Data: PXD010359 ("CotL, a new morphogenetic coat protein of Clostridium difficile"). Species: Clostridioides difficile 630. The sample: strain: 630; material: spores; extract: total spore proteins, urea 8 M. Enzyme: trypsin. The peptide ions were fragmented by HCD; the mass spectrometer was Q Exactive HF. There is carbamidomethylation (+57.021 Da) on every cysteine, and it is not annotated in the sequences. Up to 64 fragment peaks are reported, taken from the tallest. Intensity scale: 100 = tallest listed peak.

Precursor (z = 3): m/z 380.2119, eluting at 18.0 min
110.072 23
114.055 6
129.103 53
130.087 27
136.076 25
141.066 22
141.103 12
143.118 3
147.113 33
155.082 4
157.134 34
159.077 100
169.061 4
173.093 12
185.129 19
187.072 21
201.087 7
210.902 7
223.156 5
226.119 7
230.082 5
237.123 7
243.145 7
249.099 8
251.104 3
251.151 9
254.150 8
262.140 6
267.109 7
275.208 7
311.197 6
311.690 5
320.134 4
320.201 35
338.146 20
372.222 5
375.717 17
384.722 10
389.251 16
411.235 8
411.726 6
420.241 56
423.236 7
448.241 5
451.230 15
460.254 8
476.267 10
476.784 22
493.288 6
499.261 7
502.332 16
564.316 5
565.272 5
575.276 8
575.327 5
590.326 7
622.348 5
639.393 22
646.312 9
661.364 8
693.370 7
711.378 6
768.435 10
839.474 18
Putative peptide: DAIAEHINKK (0.99)
Modified residues: none | Elemental formula: C49H83N15O16 | Calculated monoisotopic mass: 1137.6142 Da | Mass error: -0.3 ppm | Explained intensity: 75% | Cleavages seen: 8 of 9 | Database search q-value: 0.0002 | Precursor neutral mass: 1137.614 Da | Order not shown by the fragments: D1-A2
Interpreted peaks:
  147.113 y1
  275.208 y2
  389.251 y3
  502.332 y4
  639.393 y5
  320.201 y5²⁺
  768.435 y6
  384.722 y6²⁺
  839.474 y7
  420.241 y7²⁺
  476.784 y8²⁺
  187.072 b2
  129.103 y1-H2O
  130.087 y1-NH3
  372.222 y3-NH3
  311.690 y5-NH3²⁺
  375.717 y6-H2O²⁺
  411.235 y7-H2O²⁺
  411.726 y7-NH3²⁺
  169.061 b2-H2O
  159.077 a2
  157.134 int. AI-CO
  173.093 int. AE-CO
  185.129 int. AI
  201.087 int. AE
  223.156 int. HI-CO
  243.145 int. NK
  249.099 int. EH-H2O
  251.151 int. HI
  267.109 int. EH
  320.134 int. AEH-H2O
  338.146 int. AEH
  451.230 int. IAEH
  493.288 int. HINK
  110.072 H immonium